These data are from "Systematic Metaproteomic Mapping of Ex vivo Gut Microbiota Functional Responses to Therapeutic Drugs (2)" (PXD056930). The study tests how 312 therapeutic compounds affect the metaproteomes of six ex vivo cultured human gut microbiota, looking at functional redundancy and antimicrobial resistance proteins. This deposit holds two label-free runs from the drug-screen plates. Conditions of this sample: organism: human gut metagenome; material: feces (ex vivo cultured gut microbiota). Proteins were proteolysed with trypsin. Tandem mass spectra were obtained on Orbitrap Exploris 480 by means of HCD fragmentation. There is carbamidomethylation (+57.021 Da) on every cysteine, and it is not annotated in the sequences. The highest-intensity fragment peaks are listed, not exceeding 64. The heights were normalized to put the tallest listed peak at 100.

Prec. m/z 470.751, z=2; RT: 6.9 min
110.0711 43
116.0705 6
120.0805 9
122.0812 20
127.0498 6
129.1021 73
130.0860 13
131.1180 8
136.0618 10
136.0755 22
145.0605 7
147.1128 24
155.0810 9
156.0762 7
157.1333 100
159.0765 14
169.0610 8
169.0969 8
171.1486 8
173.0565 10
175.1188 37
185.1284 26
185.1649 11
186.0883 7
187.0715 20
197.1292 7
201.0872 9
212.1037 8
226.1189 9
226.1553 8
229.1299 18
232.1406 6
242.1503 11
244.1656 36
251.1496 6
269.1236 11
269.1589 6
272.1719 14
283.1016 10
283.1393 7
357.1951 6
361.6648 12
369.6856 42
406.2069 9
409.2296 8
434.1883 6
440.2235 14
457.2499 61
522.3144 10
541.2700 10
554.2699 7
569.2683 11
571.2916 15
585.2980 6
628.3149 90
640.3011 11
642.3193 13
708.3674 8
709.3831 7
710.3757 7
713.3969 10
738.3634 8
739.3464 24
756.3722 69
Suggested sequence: ALQGNPNAR
Est. probability: 99%
Modified residues: none | Chemical formula: C38H65N15O13 | Intensity explained: 44% | Backbone bonds with an ion: 5 of 8 | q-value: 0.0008
Fragment assignments: 175.1188 y1 | 457.2499 y4 | 229.1299 y4(2+) | 571.2916 y5 | 628.3149 y6 | 756.3722 y7 | 185.1284 b2 | 440.2235 y4-17 | 554.2699 y5-17 | 739.3464 y7-17 | 157.1333 a2 | 186.0883 int(QG) | 212.1037 int(NP) | 242.1503 int(LQ) | 269.1236 int(GNP) | 283.1393 int(PNA)